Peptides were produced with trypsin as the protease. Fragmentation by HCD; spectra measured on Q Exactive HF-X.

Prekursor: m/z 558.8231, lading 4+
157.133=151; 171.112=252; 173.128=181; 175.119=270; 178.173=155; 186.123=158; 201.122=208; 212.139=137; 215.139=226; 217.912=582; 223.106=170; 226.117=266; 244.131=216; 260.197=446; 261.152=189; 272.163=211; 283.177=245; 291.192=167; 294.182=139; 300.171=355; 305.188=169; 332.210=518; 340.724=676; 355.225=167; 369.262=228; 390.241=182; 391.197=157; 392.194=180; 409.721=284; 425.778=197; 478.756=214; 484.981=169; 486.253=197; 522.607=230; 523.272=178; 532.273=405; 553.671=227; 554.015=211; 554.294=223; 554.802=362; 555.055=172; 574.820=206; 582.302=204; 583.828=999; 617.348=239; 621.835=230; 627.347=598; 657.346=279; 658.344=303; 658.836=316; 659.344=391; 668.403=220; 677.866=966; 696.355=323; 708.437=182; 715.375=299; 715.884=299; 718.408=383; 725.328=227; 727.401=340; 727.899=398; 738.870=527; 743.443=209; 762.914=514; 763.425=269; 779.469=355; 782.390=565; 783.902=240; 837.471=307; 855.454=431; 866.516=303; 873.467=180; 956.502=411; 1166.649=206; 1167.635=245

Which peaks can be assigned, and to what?
260.197: y2 +LK
718.408: y7
956.502: y9 +TH
478.756: y9++
1166.649: y11 +PI
583.828: y11++
627.347: y12++ +S
677.866: y13++ +T
727.401: y14++ +V
762.914: y15++ +A
186.123: b2 +KG
305.188: b6++
708.437: b7 +V
779.469: b8 +A
390.241: b8++
201.122: y4-NH3++
574.820: y11-H2O++
294.182: internal PPV
727.899: y14++ isotope

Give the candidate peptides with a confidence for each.
KGKTPPVAVTSPITHTAQSALK
Est. probability: 0.99

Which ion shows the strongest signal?
The annotation at m/z 583.828 is y11++, which stands for the last 11 residues (PITHTAQSALK), charge 2+.

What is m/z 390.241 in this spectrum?
The identity of the m/z 390.241 peak is b8++: the first 8 residues (KGKTPPVA), charge 2+.

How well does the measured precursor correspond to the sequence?
theoretical_mz=558.8232; error=-0.2 ppm.

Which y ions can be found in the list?
y2, y7, y9, y11, y12, y13, y14 and y15.